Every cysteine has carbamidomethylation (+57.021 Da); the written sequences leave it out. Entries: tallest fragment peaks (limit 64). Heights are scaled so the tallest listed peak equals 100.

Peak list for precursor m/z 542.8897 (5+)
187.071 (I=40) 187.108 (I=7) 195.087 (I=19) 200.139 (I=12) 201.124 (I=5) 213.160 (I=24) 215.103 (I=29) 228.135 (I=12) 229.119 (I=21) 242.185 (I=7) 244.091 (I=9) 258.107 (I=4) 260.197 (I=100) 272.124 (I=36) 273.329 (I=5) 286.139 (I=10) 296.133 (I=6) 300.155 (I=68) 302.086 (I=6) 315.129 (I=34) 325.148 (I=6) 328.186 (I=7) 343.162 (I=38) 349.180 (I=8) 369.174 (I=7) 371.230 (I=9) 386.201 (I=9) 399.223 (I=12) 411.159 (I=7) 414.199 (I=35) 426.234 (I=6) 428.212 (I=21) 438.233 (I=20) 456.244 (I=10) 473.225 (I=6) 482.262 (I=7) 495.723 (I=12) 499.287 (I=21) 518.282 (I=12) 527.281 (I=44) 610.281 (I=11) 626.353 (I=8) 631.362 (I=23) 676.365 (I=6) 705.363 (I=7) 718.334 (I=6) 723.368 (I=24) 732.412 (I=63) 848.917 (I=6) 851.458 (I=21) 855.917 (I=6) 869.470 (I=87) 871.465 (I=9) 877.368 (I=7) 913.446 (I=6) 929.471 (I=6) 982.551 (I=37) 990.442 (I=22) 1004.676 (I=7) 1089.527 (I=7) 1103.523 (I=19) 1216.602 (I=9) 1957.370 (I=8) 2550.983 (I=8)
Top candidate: AGVDALVLDSAHGHSANILHTLEEIK
Match confidence: probable
Backbone bonds with an ion: 11 of 25
Protein: Inosine-5'-monophosphate dehydrogenase (guaB, P56088)
Position in protein: 236-261
Order taken from the database: A1-V3, L8-I18, I25-K26
Peak identities: 187.07 DA internal | 187.11 VD-CO internal | 195.09 HG internal | 200.14 a3 | 201.12 LD-CO internal | 213.16 LV internal | 215.10 VD internal | 228.14 b3 | 229.12 LD internal | 242.19 y2-H2O | 260.20 y2 | 272.12 GVD internal | 286.14 VDA internal | 296.13 SAH internal | 300.16 DAL internal | 325.15 b4-H2O | 328.19 y8^3 | 343.16 b4 | 371.23 y3-H2O | 386.20 a5 | 399.22 VDAL internal | 411.16 DSAH internal | 414.20 b5 | 426.23 y7-H2O^2 | 473.23 TLEE internal | 499.29 a6 | 518.28 y4 | 527.28 b6 | 626.35 b7 | 631.36 y5 | 732.41 y6 | 851.46 y7-H2O | 855.92 b18-H2O^2 | 869.47 y7 | 982.55 y8

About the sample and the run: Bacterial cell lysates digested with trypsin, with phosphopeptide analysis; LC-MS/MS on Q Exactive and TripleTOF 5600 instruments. Recorded for this sample: organism: Helicobacter pylori. Digested with trypsin.